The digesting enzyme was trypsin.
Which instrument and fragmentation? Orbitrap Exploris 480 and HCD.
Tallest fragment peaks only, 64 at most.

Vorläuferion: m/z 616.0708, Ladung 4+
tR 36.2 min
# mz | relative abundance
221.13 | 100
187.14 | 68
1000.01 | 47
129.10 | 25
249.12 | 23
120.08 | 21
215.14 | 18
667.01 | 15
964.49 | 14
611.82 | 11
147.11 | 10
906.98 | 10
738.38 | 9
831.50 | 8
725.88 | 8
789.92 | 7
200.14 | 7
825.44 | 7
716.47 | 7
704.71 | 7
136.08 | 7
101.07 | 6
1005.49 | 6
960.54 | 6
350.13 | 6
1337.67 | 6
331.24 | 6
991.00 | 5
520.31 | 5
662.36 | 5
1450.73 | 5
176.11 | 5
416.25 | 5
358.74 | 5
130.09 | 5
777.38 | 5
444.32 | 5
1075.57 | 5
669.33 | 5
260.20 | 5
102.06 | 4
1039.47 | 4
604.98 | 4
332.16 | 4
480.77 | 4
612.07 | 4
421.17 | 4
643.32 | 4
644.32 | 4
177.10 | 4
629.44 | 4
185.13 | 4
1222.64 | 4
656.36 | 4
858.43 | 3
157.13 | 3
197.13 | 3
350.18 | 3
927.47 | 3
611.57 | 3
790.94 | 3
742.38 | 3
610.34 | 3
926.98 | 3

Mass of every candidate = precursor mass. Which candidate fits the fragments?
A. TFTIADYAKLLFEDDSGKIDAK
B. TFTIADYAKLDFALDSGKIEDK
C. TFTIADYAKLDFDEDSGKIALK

Candidate C: TFTIADYAKLDFDEDSGKIALK.

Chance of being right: 99%
Marked peaks:
- 102.06: Imm-E
- 120.08: Imm-F
- 129.10: y1-H2O+
- 130.09: y1-NH3+
- 136.08: Imm-Y
- 147.11: y1+
- 157.13: int. IA-CO
- 185.13: int. IA
- 187.14: int. TI-CO
- 197.13: int. TI-H2O
- 200.14: int. AK
- 215.14: int. TI
- 221.13: a2+
- 249.12: b2+
- 260.20: y2+
- 331.24: y3+
- 332.16: b3-H2O+
- 350.18: b3+
- 358.74: y7++
- 416.25: y8++
- 421.17: int. ADYA
- 444.32: y4+
- 480.77: y9++
- 604.98: y16+++
- 611.57: precursor-H2O++++
- 611.82: y11++
- 629.44: y6+
- 643.32: y17+++
- 667.01: y18+++
- 669.33: y12++
- 704.71: y19+++
- 716.47: y7+
- 725.88: y13++
- 738.38: y20+++
- 789.92: y14++
- 825.44: y15++
- 831.50: y8+
- 906.98: y16++
- 960.54: y9+
- 964.49: y17++
- 991.00: y18-H2O++
- 1000.01: y18++
- 1075.57: y10+
- 1222.64: y11+
- 1337.67: y12+
- 1450.73: y13+